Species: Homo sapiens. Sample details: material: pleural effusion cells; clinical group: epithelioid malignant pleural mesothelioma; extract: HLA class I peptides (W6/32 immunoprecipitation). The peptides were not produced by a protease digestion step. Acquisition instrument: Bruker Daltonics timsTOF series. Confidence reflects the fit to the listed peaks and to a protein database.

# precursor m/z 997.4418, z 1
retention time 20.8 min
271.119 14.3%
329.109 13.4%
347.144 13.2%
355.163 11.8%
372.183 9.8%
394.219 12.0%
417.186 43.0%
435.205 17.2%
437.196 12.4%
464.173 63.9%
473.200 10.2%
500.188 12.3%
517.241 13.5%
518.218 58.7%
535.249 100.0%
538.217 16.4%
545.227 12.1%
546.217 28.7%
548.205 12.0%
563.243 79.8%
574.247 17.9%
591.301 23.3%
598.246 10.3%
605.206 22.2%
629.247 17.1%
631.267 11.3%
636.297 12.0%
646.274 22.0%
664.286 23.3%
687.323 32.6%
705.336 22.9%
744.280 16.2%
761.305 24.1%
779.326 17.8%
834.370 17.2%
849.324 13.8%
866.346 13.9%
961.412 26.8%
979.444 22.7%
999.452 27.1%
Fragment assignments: {"435.205": "y4", "591.301": "y6", "705.336": "y7", "834.370": "y8", "464.173": "b4", "563.243": "b5", "664.286": "b6", "779.326": "b7", "866.346": "b8", "687.323": "y7-H2O", "545.227": "b5-H2O", "546.217": "b5-NH3", "646.274": "b6-H2O", "761.305": "b7-H2O", "849.324": "b8-NH3", "535.249": "a5", "636.297": "a6", "979.444": "p-H2O", "372.183": "internal NGVT"}
Peptide candidates: {"YENGVTDSL": "very high, 99%"}
Elemental formula: C42H64N10O18
Calculated monoisotopic mass: 996.4400 Da
Explained intensity: 59%
Protein: Cytochrome P450 20A1 (CYP20A1, Q6UW02)
Protein positions: 127-135
Order not fixed by the main ion series: none